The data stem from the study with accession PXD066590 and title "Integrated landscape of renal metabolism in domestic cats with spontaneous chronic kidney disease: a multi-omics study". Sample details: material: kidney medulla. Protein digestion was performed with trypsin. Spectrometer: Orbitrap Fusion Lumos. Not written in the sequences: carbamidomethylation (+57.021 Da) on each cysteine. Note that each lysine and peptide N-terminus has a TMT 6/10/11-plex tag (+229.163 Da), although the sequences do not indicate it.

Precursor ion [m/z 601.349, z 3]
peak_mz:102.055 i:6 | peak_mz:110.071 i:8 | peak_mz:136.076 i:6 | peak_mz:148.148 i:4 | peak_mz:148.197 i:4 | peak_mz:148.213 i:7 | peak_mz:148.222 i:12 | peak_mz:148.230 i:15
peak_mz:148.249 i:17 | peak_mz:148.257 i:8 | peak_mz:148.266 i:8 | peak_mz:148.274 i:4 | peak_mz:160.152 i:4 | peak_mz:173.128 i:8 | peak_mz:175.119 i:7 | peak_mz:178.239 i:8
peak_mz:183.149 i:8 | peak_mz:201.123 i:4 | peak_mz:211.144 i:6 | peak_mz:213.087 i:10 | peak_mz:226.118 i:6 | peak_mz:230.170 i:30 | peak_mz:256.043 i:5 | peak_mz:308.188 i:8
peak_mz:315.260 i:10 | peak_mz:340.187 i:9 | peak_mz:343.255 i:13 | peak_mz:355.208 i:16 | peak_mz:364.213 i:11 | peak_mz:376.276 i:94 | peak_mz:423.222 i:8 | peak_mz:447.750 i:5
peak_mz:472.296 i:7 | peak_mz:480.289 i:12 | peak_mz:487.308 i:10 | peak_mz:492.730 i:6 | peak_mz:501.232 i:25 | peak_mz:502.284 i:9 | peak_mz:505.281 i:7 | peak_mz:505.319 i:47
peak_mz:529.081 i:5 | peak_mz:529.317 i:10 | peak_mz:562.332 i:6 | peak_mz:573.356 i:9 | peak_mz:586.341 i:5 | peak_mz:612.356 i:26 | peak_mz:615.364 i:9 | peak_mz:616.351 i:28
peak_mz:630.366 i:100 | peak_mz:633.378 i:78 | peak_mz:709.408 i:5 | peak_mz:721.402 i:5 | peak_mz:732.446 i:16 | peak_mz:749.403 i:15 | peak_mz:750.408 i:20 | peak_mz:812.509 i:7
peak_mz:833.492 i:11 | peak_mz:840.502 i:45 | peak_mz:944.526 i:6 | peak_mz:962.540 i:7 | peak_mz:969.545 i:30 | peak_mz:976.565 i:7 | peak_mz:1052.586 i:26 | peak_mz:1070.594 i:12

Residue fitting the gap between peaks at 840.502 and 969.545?
Gap of 129.043 observed, consistent with residue mass 129.043 for glutamate (E).

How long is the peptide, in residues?
It contains 12 residues.

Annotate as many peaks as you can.
  630.366 b4
  376.276 y1
  633.378 y3
  505.319 y2
  840.502 b6
  969.545 b7
  230.170 whole tag
  616.351 y3-NH3
  612.356 b4-H2O
  1052.586 b8-H2O
  732.446 y4
  343.255 b1
  1070.594 b8
  833.492 y5
  529.317 b3
  487.308 y2-H2O
  315.260 a1
  340.187 int PLE
  615.364 y3-H2O
  183.149 int PL-CO
  173.128 int TV-CO
  308.188 y3-H2O++
  812.509 a6
  472.296 b2
  962.540 y6
  211.144 int PL
  944.526 y6-H2O
  102.055 immonium E
  709.408 b5-H2O
  201.123 int TV

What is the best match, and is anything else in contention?
IEGTPLETVQEK
ID confidence: 0.99